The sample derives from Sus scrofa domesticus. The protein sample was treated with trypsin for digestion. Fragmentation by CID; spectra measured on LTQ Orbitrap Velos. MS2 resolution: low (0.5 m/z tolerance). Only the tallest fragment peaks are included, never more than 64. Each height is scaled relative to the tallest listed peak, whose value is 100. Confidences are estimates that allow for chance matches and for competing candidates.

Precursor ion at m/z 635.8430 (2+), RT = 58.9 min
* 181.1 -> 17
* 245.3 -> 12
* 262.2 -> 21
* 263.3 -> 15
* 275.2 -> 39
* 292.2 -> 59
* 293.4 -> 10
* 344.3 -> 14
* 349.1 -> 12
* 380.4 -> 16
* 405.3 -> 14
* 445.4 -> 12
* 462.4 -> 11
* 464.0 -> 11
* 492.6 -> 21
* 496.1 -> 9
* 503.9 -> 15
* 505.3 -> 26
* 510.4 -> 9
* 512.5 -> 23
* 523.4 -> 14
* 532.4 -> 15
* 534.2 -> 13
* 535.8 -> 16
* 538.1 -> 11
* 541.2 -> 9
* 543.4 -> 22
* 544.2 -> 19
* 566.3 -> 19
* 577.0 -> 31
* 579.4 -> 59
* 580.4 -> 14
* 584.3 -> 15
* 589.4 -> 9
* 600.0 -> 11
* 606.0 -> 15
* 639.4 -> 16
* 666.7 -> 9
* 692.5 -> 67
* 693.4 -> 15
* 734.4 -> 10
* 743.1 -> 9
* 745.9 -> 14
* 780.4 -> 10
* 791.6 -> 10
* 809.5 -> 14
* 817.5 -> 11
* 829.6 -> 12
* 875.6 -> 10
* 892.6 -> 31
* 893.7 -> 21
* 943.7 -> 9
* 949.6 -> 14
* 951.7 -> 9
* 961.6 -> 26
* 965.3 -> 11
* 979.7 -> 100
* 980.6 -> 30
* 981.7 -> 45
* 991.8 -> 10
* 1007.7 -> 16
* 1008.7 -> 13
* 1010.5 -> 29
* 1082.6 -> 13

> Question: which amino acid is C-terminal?
Residue: arginine (R).

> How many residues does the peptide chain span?
Its length is 11 residues.

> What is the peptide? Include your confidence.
{"YQSTVISLGFR": "99%"}

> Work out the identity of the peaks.
b2-17 (275.2), b2 (292.2), y5 (579.4), y5 iso1 (580.4), y6 (692.5), y6 iso1 (693.4), y7 (791.6), b8-17 or y8-17 (875.6), y8 or b8 (892.6), b9 (949.6), y9-18 (961.6), y9 (979.7), y9 iso1 (980.6)

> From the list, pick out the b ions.
b2 and b9.

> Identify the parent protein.
Testis expressed 43 (SPMIP10, A0A8D1APA3), residues 129 to 139; it is shared, with other genes numbering 8.